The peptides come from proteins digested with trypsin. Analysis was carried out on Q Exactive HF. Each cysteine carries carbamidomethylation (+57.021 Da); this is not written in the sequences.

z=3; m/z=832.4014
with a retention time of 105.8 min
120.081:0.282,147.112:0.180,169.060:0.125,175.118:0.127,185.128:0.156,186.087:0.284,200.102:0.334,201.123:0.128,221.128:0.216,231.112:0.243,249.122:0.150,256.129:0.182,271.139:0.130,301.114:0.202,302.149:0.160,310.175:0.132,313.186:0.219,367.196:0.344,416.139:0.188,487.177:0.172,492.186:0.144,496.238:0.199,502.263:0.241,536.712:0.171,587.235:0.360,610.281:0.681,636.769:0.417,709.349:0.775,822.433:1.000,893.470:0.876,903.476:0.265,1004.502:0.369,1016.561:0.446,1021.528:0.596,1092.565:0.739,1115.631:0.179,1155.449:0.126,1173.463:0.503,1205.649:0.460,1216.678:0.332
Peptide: ANDDAGDGTTTATVLAQAIVNEGYK
Assignment confidence: 99%
PTMs: none; Formula: C104H167N29O42; Theoretical neutral mass: 2494.1823 Da; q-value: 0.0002; Measured neutral mass: 2494.182 Da; Stretches of unproven order: A1-N2, G6-V14
Interpreted peaks:
ion	m/z
y1	147.11
b2-NH3	169.06
int. LA	185.13
b2	186.09
int. AQ	200.10
int. TV	201.12
int. AQA	271.14
b3	301.11
y2	310.18
int. LAQ	313.19
y3	367.20
b4	416.14
b5	487.18
y4	496.24
y9-H2O^2	502.26
y5	610.28
y6	709.35
y7	822.43
y8	893.47
y9-NH3	1004.50
y9	1021.53
y10	1092.57
b13-H2O	1173.46
y11	1205.65